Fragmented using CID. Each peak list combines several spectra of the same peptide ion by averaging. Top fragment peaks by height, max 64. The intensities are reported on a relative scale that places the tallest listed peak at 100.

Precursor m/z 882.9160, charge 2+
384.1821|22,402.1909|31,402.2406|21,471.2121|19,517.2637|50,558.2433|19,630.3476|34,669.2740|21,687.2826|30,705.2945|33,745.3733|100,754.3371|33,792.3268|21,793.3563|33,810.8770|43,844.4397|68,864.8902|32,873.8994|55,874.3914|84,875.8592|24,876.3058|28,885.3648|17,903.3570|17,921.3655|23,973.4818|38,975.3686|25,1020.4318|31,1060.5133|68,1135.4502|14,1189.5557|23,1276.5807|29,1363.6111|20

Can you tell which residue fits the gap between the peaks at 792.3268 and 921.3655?
The observed gap, 129.0387, agrees with the residue mass of glutamate (E), 129.0426.

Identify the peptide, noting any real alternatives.
  GSLGSSSESEVDLDQVR [secure, 99%]

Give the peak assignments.
402.2406: y3, 517.2637: y4, 630.3476: y5, 745.3733: y6, 844.4397: y7, 973.4818: y8, 1060.5133: y9, 1189.5557: y10, 1276.5807: y11, 754.3371: y14²⁺, 810.8770: y15²⁺, 402.1909: b5, 705.2945: b8, 792.3268: b9, 921.3655: b10, 1020.4318: b11, 1135.4502: b12, 384.1821: b5-H2O, 471.2121: b6-H2O, 558.2433: b7-H2O, 687.2826: b8-H2O, 903.3570: b10-H2O, 873.8994: parent-H2O²⁺, 874.3914: parent-NH3²⁺

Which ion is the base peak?
m/z 745.3733 is due to y6, that is, the last 6 residues (DLDQVR), charge 1+.

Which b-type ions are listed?
b5, b8, b9, b10, b11 and b12.

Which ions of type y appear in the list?
y3, y4, y5, y6, y7, y8, y9, y10, y11, y14 and y15.

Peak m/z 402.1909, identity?
The peak at m/z 402.1909 is the ion b5, which here means the first 5 residues (GSLGS), charge 1+.